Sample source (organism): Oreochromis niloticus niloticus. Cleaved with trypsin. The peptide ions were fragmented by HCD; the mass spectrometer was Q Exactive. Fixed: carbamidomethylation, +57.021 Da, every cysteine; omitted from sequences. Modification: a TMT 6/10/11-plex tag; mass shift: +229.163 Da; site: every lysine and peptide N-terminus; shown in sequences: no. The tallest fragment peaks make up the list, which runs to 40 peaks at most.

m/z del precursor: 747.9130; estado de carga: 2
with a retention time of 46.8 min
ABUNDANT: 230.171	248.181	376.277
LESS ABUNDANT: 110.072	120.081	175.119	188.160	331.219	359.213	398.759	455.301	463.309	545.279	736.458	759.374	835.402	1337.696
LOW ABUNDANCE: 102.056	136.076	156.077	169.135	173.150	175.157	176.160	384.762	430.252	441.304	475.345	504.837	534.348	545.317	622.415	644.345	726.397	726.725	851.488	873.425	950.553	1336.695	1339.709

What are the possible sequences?
EADVN[Deamidated]NFVK (0.99)

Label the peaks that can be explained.
| m/z | ion |
|---|---|
| 102.06 | imm. E |
| 120.08 | imm. F |
| 230.17 | intact tag |
| 331.22 | a1 |
| 359.21 | b1 |
| 376.28 | y1 |
| 430.25 | b2 |
| 475.35 | y2 |
| 545.28 | b3 |
| 622.42 | y3 |
| 644.35 | b4 |
| 736.46 | y4 |
| 759.37 | b5 |
| 851.49 | y5 |
| 873.43 | b6 |
| 950.55 | y6 |

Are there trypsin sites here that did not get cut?
Missed cleavages: none.

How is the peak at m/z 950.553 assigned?
m/z 950.553 is identified as y6, representing the last 6 residues (VNNFVK), charge 1+.